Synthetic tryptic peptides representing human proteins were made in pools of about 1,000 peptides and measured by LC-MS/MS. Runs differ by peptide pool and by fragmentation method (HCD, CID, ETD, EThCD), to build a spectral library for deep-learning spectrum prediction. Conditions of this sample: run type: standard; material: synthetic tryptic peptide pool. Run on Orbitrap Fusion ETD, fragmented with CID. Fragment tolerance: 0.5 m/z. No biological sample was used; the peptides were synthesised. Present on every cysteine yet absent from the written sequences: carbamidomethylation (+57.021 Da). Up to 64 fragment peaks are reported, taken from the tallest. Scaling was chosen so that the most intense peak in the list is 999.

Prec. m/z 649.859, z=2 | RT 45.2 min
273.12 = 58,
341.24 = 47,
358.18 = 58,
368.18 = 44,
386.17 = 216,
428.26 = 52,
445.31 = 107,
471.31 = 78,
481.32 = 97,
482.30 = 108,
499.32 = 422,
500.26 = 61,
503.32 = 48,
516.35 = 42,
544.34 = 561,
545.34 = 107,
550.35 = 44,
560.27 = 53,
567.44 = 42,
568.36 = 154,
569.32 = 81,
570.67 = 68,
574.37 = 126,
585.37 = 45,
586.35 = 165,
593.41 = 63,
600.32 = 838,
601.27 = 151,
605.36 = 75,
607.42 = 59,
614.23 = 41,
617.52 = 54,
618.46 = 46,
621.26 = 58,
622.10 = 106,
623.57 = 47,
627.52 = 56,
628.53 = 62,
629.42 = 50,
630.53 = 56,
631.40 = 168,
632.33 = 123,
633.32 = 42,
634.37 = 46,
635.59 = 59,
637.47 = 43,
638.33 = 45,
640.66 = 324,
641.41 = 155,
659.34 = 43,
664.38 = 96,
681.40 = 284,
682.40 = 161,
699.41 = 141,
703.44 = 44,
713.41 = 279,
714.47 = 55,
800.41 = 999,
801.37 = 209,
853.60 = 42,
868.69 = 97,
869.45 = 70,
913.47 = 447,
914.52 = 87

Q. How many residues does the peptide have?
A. Peptide length = 12 residues.

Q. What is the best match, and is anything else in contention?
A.
1. SANLISIPIYHA (confidence 0.99)

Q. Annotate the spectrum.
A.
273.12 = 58 b_3,
341.24 = 47 unassigned,
358.18 = 58 a_4,
368.18 = 44 b_4-H2O,
386.17 = 216 b_4,
428.26 = 52 unassigned,
445.31 = 107 unassigned,
471.31 = 78 a_5,
481.32 = 97 b_5-H2O,
482.30 = 108 b_5-NH3,
499.32 = 422 b_5,
500.26 = 61 b_5+i,
503.32 = 48 y_4,
516.35 = 42 unassigned,
544.34 = 561 unassigned,
545.34 = 107 unassigned,
550.35 = 44 unassigned,
560.27 = 53 unassigned,
567.44 = 42 unassigned,
568.36 = 154 b_6-H2O,
569.32 = 81 unassigned,
570.67 = 68 unassigned,
574.37 = 126 unassigned,
585.37 = 45 unassigned,
586.35 = 165 b_6,
593.41 = 63 unassigned,
600.32 = 838 y_5,
601.27 = 151 y_5+i,
605.36 = 75 unassigned,
607.42 = 59 unassigned,
614.23 = 41 unassigned,
617.52 = 54 unassigned,
618.46 = 46 unassigned,
621.26 = 58 unassigned,
622.10 = 106 unassigned,
623.57 = 47 unassigned,
627.52 = 56 unassigned,
628.53 = 62 unassigned,
629.42 = 50 unassigned,
630.53 = 56 unassigned,
631.40 = 168 unassigned,
632.33 = 123 unassigned,
633.32 = 42 unassigned,
634.37 = 46 unassigned,
635.59 = 59 unassigned,
637.47 = 43 unassigned,
638.33 = 45 unassigned,
640.66 = 324 parent-H2O²⁺,
641.41 = 155 unassigned,
659.34 = 43 unassigned,
664.38 = 96 unassigned,
681.40 = 284 b_7-H2O,
682.40 = 161 unassigned,
699.41 = 141 b_7,
703.44 = 44 unassigned,
713.41 = 279 y_6,
714.47 = 55 y_6+i,
800.41 = 999 y_7,
801.37 = 209 y_7+i,
853.60 = 42 unassigned,
868.69 = 97 unassigned,
869.45 = 70 unassigned,
913.47 = 447 y_8,
914.52 = 87 y_8+i

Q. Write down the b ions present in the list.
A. b3, b4, b5, b6 and b7.

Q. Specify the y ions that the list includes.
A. y4, y5, y6, y7 and y8.

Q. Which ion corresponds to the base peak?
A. The ion at m/z 800.41 is y_7, corresponding to the last 7 residues (SIPIYHA), charge 1+.

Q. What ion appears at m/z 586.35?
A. m/z 586.35, ion b_6, the first 6 residues (SANLIS), charge 1+.